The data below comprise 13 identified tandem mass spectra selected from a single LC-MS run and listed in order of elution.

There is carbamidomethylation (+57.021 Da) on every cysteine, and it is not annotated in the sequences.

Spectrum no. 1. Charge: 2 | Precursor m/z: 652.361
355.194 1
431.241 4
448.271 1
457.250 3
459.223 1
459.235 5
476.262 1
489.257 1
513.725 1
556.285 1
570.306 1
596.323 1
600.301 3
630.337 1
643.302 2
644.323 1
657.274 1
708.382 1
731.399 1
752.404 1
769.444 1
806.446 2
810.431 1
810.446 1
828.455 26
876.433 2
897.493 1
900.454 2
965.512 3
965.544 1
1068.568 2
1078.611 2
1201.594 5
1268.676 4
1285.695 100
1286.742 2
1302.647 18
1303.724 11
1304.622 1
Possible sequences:
1. QPLHPTLQNGAK - fairly confident, 90%
Matched intensity: 21%
Cleavages seen: 4 of 11
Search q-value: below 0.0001
Fragment annotation:
b4-17: 459.24
b4: 476.26
b5-17: 556.29
b11-18^2: 570.31
y7: 731.40
b7-18: 769.44
y8-18: 810.45
y8: 828.46
b8-18: 897.49
y9: 965.51
b10-18: 1068.57
y10: 1078.61

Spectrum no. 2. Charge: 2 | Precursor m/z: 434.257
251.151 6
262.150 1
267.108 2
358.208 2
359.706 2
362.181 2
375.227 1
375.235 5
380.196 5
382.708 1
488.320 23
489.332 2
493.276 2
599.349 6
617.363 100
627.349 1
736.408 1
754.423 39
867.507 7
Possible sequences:
1. LHEIISR - confident, 99%
Matched intensity: 96%
Cleavages seen: 5 of 6
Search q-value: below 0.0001
Fragment annotation:
b2: 251.15
y2: 262.15
HE internal: 267.11
y3-17: 358.21
b3-18: 362.18
y3: 375.24
b3: 380.20
y4: 488.32
b4: 493.28
y5-18: 599.35
y5: 617.36
y6-18: 736.41
y6: 754.42
precursor: 867.51

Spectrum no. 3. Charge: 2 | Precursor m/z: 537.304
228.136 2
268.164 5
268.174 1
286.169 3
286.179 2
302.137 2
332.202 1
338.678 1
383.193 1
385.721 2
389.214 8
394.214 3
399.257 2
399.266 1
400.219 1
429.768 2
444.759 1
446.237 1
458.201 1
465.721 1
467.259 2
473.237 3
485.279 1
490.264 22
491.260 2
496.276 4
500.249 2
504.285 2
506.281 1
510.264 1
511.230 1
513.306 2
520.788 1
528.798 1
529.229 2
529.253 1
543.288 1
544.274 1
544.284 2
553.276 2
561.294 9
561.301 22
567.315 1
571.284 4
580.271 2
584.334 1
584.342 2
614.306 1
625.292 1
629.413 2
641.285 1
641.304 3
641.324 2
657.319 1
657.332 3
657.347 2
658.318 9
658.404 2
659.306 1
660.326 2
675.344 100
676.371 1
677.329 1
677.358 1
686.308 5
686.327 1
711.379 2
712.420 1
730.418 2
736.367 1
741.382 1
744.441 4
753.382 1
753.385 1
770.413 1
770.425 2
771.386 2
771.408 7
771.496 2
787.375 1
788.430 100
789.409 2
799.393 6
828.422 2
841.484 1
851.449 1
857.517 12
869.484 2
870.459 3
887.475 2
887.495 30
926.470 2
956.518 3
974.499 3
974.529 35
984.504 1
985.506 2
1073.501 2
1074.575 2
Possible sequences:
1. VSVLNATGNAK - confident, 99%
Matched intensity: 71%
Cleavages seen: 7 of 10
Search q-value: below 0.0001
Fragment annotation:
LN internal: 228.14
b3-18: 268.16
b3: 286.18
y4: 389.21
b4: 399.26
LNAT internal: 400.22
y5-17: 473.24
y5: 490.26
b5-17: 496.28
b5: 513.31
y6-18: 543.29
y6-17: 544.27
y6: 561.30
b6-17: 567.32
b6: 584.34
y7-18: 657.33
y7-17: 658.32
y7: 675.34
y8-18: 770.41
y8-17: 771.41
y8: 788.43
y9-18: 869.48
y9: 887.50
y10-18: 956.52
y10: 974.53

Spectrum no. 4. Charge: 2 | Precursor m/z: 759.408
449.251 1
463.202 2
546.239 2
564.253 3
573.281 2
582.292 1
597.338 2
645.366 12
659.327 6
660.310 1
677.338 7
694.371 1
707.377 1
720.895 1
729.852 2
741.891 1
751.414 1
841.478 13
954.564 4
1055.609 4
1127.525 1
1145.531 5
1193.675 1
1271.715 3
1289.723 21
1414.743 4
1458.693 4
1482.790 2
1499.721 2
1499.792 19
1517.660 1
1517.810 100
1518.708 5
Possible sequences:
1. NNPHTIPQNEIIK - fairly confident, 90%
Matched intensity: 78%
Cleavages seen: 5 of 12
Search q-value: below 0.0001
Fragment annotation:
PHTI internal: 449.25
b4: 463.20
b5-18: 546.24
b5: 564.25
PQNEI internal: 582.29
y11^2: 645.37
b6-18: 659.33
b6-17: 660.31
b6: 677.34
y7: 841.48
y8: 954.56
y9: 1055.61
b10-18: 1127.53
b10: 1145.53
y11-18: 1271.72
y11: 1289.72
precursor: 1517.81

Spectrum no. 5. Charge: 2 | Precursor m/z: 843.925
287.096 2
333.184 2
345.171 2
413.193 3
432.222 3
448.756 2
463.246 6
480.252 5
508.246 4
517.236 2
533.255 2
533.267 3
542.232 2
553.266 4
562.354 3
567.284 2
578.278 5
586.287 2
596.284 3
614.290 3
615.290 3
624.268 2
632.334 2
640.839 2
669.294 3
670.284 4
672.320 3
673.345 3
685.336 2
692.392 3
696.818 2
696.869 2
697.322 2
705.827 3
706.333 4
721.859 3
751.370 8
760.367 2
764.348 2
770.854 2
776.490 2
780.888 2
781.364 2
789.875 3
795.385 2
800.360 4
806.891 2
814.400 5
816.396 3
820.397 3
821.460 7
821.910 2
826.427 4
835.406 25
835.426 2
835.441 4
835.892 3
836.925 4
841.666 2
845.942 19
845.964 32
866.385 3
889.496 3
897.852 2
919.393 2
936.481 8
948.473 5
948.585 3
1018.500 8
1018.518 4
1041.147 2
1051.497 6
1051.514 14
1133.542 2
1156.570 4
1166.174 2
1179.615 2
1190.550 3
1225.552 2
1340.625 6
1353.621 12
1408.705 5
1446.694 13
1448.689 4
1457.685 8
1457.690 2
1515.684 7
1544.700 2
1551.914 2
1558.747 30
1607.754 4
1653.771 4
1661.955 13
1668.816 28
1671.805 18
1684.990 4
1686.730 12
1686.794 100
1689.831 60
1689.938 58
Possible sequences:
1. KTDYKDDEIVFSAR - confident, 99%
Matched intensity: 16%
Cleavages seen: 9 of 13
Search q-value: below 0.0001
Fragment annotation:
y3: 333.18
b3: 345.17
y4: 480.25
b4: 508.25
b6: 751.37
y13-18^2: 770.85
y7: 821.46
precursor-17^2: 835.41
b7: 866.39
y8: 936.48
y9: 1051.51
y10: 1179.62
b10-17: 1190.55
y12: 1457.69
y13: 1558.75

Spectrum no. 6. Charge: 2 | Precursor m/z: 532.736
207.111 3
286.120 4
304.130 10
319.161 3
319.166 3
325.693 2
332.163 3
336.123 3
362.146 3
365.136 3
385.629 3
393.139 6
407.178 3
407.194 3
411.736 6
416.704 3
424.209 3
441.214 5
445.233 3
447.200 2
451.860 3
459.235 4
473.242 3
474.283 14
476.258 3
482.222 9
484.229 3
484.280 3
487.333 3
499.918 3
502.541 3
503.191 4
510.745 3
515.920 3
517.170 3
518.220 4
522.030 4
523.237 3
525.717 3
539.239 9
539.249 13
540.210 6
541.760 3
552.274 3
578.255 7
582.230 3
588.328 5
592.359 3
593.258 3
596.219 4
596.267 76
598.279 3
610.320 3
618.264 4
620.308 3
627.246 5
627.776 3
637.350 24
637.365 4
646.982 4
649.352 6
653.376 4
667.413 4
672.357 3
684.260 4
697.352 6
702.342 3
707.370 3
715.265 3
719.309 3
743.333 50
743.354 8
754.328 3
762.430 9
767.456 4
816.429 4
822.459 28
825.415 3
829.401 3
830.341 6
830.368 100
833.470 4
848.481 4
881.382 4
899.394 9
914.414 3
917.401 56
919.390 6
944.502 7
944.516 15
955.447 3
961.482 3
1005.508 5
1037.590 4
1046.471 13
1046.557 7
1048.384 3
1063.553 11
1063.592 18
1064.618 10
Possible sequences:
1. FSSFGGYDGK - confident, 99%
Matched intensity: 45%
Cleavages seen: 7 of 9
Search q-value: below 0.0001
Fragment annotation:
a2: 207.11
b3-18: 304.13
y3: 319.16
GGYD internal: 393.14
y8-17^2: 407.18
y4: 482.22
y5: 539.25
y6-18: 578.26
y6: 596.27
y7: 743.33
y8: 830.37
y9-18: 899.39
y9: 917.40

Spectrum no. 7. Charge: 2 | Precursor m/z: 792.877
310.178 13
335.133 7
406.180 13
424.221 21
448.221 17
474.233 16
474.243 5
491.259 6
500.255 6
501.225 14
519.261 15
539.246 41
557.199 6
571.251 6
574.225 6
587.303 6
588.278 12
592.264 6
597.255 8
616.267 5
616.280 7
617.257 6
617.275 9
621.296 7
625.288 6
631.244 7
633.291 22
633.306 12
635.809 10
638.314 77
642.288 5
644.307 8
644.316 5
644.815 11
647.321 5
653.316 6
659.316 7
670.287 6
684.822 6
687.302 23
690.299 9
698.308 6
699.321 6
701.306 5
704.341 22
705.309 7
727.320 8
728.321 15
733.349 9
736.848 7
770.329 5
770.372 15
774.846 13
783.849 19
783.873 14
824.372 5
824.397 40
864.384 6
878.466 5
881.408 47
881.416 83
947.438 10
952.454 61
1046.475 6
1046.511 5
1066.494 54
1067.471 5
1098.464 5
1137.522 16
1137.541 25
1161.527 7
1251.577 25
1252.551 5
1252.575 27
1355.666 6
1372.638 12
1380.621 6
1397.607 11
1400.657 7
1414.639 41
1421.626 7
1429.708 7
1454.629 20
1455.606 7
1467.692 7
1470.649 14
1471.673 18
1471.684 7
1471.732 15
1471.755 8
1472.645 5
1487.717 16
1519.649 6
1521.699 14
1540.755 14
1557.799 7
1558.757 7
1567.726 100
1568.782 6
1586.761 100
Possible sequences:
1. IGYNANAGWVDNYK - confident, 99%
Matched intensity: 47%
Cleavages seen: 12 of 13
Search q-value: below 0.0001
Fragment annotation:
y2: 310.18
y3: 424.22
b4: 448.22
b5: 519.26
y4: 539.25
b6-17: 616.27
y11-18^2: 617.28
y5-17: 621.30
b6: 633.31
y5: 638.31
b7-17: 687.30
y12-17^2: 699.32
b7: 704.34
y13-18^2: 727.32
precursor-18^2: 783.87
y6: 824.40
y7-17: 864.38
y7: 881.42
b9: 947.44
y8: 952.45
b10: 1046.51
y9: 1066.49
y10: 1137.54
b11: 1161.53
y11: 1251.58
y11 iso1: 1252.58
y12-17: 1397.61
y12: 1414.64
b13-17: 1421.63
y13-17: 1454.63
y13: 1471.67

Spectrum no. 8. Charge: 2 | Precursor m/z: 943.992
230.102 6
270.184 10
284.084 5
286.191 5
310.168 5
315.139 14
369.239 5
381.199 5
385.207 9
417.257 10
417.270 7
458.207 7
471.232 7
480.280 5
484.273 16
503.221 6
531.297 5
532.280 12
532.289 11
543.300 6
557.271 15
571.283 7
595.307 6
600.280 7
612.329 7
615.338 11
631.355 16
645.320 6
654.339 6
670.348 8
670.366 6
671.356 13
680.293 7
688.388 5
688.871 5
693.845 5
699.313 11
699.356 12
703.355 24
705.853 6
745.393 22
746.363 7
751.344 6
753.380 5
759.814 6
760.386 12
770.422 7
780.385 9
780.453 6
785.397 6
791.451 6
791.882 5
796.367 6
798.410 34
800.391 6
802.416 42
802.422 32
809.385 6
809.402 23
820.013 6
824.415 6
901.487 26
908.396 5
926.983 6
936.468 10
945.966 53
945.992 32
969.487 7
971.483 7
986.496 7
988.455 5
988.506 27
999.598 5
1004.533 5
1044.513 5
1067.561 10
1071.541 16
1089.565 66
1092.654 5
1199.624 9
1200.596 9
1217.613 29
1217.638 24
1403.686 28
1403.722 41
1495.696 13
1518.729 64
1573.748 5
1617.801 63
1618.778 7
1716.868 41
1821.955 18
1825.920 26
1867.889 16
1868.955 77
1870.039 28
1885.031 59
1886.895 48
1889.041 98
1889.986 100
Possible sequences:
1. GLVVDWQTSVGNVDNKR - confident, 99%
Matched intensity: 37%
Cleavages seen: 13 of 16
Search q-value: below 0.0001
Fragment annotation:
b3: 270.18
y2-17: 286.19
y3: 417.26
b5: 484.27
WQTS internal: 503.22
y4: 532.28
y5: 631.36
b6: 670.35
y12-17^2: 693.85
y6: 745.39
y13-17^2: 751.34
a7: 770.42
y7-17: 785.40
b7: 798.41
y14-18^2: 800.39
y7: 802.42
y14^2: 809.40
y8: 901.49
y9-17: 971.48
b9: 986.50
y9: 988.51
b10-18: 1067.56
y10-18: 1071.54
y10: 1089.57
y11-18: 1199.62
y11-17: 1200.60
y11: 1217.61
y12: 1403.69
y13: 1518.73
y14: 1617.80
y15: 1716.87

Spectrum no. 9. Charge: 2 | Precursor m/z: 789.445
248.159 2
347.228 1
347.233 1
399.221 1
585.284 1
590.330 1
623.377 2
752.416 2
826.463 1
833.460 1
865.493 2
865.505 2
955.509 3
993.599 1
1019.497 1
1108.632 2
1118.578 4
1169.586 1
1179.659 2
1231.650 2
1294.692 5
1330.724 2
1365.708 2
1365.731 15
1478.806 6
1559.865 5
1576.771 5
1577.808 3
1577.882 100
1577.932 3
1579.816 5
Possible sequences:
1. VIADADKLEYIVTK - confident, 99%
Matched intensity: 84%
Cleavages seen: 12 of 13
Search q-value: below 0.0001
Fragment annotation:
y2: 248.16
y3: 347.23
b4: 399.22
b6: 585.28
y10^2: 590.33
y5: 623.38
y6: 752.42
b8: 826.46
y7: 865.51
b9: 955.51
y8: 993.60
y9: 1108.63
b10: 1118.58
y10: 1179.66
b11: 1231.65
y11: 1294.69
b12: 1330.72
y12: 1365.73
y13: 1478.81
precursor: 1577.88

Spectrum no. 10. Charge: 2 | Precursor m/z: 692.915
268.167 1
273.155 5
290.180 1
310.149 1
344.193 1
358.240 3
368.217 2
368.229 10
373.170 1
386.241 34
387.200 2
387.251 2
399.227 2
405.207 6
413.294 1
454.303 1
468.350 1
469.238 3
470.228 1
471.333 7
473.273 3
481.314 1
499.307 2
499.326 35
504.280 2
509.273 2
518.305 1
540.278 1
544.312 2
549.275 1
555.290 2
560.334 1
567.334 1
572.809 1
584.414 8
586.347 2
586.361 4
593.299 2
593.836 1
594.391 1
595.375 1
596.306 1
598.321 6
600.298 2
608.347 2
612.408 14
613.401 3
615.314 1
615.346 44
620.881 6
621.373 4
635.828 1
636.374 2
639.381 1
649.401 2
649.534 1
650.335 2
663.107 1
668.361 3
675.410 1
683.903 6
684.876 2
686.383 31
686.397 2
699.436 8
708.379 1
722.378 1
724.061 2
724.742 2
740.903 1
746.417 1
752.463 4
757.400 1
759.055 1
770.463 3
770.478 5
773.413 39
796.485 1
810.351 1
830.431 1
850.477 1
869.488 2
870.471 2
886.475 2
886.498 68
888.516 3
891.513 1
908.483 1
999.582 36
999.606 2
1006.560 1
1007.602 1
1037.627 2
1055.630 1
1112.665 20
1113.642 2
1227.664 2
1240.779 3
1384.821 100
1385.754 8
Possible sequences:
1. SLGKILNTIQQVA - fairly confident, 90%
Matched intensity: 56%
Cleavages seen: 4 of 12
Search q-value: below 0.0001
Fragment annotation:
b4-18: 368.23
b4: 386.24
b5-18: 481.31
b5: 499.33
a6: 584.41
b6-18: 594.39
b6-17: 595.38
b6: 612.41
b12-18^2: 639.38
y12^2: 649.40
precursor-18^2: 683.90
y7: 773.41
y8: 886.50
y9: 999.58
precursor: 1384.82

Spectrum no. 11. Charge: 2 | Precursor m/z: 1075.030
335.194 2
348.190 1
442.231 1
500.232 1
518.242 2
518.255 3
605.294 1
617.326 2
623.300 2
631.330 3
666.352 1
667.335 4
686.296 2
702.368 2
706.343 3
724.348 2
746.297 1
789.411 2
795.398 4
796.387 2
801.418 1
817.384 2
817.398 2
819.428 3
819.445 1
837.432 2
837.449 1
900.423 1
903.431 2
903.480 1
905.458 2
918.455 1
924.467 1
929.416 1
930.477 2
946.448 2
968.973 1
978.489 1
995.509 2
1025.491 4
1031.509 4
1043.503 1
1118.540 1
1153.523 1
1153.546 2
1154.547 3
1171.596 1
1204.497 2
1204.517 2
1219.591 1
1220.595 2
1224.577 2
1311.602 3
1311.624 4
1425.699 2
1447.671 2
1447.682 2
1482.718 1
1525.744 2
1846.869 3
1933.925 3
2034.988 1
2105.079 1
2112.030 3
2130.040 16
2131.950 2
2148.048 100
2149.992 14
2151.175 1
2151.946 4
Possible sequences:
1. LTSGTYTLSAQTEQGFQSTK isolated at M+1 - fairly confident, 90%
Matched intensity: 58%
Cleavages seen: 12 of 19
Fragment annotation:
y3: 335.19
b5-18: 442.23
b6-18: 605.29
b6: 623.30
y6: 667.34
b7-18: 706.34
b7: 724.35
y7: 795.40
b8-18: 819.43
b8: 837.43
b9: 924.47
b10: 995.51
y9: 1025.49
y10: 1153.55
y10 iso1: 1154.55
y11: 1224.58
y12: 1311.62
y14: 1525.74
y17: 1846.87
y18: 1933.93
y19: 2034.99
precursor: 2148.05

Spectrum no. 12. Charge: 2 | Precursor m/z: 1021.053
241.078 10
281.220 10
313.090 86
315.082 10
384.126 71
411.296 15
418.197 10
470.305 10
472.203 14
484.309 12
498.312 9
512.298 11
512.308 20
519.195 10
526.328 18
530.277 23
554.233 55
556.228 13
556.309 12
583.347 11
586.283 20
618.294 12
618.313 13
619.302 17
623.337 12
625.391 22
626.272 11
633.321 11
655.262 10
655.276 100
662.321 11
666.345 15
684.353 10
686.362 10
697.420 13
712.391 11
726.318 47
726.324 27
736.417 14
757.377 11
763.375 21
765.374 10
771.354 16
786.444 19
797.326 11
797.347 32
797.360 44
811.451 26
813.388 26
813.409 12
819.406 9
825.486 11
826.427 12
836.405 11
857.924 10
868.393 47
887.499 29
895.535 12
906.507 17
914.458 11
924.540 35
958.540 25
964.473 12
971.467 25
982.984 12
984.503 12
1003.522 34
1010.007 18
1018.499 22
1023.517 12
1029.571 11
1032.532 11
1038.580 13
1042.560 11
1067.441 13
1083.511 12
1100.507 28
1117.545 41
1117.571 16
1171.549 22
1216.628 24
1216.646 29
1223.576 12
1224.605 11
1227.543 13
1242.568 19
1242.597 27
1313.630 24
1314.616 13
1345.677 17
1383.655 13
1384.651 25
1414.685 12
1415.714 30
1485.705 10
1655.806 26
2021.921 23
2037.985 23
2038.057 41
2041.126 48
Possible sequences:
1. LLALDVAEVNPLFDIQDR - fairly confident, 90%
Matched intensity: 11%
Cleavages seen: 8 of 17
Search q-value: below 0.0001
Fragment annotation:
b4: 411.30
y3: 418.20
b5: 526.33
b6: 625.39
b8: 825.49
b9: 924.54
y8: 1003.52
b10: 1038.58
y9: 1117.57
y10: 1216.63
y11: 1345.68

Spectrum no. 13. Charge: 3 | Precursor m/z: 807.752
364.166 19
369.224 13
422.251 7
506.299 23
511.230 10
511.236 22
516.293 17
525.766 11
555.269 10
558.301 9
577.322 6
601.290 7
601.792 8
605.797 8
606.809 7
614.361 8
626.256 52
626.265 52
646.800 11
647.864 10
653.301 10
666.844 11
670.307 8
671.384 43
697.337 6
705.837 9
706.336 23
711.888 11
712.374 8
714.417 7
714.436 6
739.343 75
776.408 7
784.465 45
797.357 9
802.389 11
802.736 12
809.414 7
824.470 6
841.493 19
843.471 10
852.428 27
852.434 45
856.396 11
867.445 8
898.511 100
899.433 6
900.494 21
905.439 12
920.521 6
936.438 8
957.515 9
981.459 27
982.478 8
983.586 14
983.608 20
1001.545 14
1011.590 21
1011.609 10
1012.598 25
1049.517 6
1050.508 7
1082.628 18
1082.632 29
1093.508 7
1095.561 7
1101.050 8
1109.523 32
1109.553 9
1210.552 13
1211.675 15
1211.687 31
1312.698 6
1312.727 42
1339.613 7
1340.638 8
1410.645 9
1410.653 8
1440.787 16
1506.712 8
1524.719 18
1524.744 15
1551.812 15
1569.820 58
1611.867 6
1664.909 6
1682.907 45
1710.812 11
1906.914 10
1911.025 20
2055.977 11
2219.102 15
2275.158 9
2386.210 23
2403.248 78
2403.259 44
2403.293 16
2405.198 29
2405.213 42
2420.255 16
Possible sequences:
1. RSVAGSLIGGIAETQELLDFCGK - confident, 99%
Matched intensity: 50%
Cleavages seen: 17 of 22
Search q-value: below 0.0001
Fragment annotation:
y3: 364.17
b11^2: 506.30
y4: 511.24
y9^2: 555.27
b6: 558.30
y10^2: 605.80
y5: 626.26
b14-18^2: 647.86
y11^2: 670.31
b7: 671.38
y12^2: 705.84
b15-18^2: 711.89
b15-17^2: 712.37
y6: 739.34
b16-18^2: 776.41
b8: 784.47
b9-17: 824.47
b9: 841.49
y7: 852.43
b10: 898.51
y8: 981.46
b11: 1011.59
b11 iso1: 1012.60
b12: 1082.63
b21-17^2: 1101.05
y9: 1109.52
b21^2: 1109.55
b13: 1211.68
b14: 1312.73
y11: 1339.61
y12: 1410.65
b15: 1440.79
y13-17: 1506.71
b16-18: 1551.81
b16: 1569.82
b17-18: 1664.91
b17: 1682.91
b19: 1911.03
b22: 2275.16

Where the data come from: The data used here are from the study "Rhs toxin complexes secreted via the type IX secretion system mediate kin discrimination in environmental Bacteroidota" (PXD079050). Sample origin: Chryseobacterium nematophagum. The study asks how Rhs toxin complexes (RtnA, RtnB, RtnC) of Chryseobacterium nematophagum are secreted and whether secretion depends on the type IX secretion system. Culture supernatant proteins (secretomes) from wild type and a T9SS mutant were compared by label-free proteomics, three replicates each. Sample details: material: culture supernatant (secreted proteins); genotype: wild type; time: overnight culture; extract: TCA precipitation. Proteolysis: trypsin. Analysis was carried out on timsTOF HT.